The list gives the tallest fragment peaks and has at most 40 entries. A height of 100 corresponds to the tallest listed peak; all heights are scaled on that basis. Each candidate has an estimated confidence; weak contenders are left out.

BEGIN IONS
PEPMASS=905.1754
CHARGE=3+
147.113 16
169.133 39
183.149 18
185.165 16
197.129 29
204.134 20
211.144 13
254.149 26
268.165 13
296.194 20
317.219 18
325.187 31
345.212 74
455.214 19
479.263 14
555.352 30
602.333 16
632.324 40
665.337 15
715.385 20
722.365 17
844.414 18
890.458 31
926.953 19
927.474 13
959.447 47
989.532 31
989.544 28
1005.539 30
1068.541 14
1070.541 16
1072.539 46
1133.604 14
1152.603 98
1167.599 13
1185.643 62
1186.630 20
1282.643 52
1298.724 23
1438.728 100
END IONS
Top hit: VIPLEDPLGPAVITLLLDEC[Carbamidomethyl]PLPTK, good
Theoretical neutral mass: 2712.5023 Da
Precursor mass error: +0.7 ppm
Backbone bonds with an ion: 8 of 24
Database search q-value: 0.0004
Protein match: RING finger and SPRY domain-containing protein 1 (Rspry1, G3HIK8)
Position in protein: 148-172
Protein's organism: Cricetulus griseus
Precursor neutral mass: 2712.504 Da
Residues the ladder does not order: V1-T14, P21-L22, P23-T24
Ion assignments: 147.113 y1, 185.165 a2, 268.165 int(PLG), 325.187 int(GPAV), 345.212 y3, 455.214 int(PLED), 555.352 y5, 715.385 y6, 844.414 y7, 959.447 y8, 1072.539 y9, 1167.599 y10-H2O, 1298.724 y11

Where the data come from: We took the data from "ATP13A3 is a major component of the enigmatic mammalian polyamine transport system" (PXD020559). Species of origin: Cricetulus griseus. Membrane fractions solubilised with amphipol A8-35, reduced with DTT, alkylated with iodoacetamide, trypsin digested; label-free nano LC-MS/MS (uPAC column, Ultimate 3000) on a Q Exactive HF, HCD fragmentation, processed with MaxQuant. Digestion enzyme: trypsin. Mass spectrometer: Q Exactive HF. Charge deconvolution was applied to those fragments whose charge was readable.